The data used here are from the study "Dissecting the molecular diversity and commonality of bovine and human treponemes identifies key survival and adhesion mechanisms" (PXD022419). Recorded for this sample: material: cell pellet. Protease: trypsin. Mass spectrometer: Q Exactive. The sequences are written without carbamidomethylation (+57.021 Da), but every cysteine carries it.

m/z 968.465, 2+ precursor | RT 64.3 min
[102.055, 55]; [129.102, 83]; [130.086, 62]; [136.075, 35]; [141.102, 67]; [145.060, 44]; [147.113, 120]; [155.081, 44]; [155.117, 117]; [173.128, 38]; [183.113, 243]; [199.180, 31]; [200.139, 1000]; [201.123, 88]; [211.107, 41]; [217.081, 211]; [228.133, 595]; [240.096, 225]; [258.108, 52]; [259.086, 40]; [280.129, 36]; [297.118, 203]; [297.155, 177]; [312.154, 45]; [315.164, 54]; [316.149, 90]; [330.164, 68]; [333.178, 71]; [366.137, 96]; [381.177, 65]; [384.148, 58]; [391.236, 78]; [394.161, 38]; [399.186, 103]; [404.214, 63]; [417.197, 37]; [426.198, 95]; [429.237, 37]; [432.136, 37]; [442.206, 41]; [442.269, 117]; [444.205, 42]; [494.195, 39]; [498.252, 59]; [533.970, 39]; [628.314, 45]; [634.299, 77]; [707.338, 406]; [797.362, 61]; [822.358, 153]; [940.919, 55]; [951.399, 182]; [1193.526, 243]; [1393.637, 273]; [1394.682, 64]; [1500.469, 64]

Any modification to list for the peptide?
No modifications to list.

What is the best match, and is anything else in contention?
NISEVTVEIEDGSGDMLK
Conf.: 99%
Other candidates: none

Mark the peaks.
200.139: a2
228.133: b2
707.338: y7
1393.637: y13
1193.526: y11
183.113: internal IS-H2O
217.081: internal SE
951.399: y9
297.155: b3-H2O
822.358: y8
147.113: y1
426.198: b4-H2O
316.149: internal SEV
201.123: internal IS
129.102: y1-H2O
391.236: y3
330.164: internal ISE
130.086: y1-NH3
102.055: imm E
315.164: b3
312.154: internal ISE-H2O
145.060: internal GS
444.205: b4
211.107: b2-NH3
173.128: internal IS-CO
417.197: internal SEVT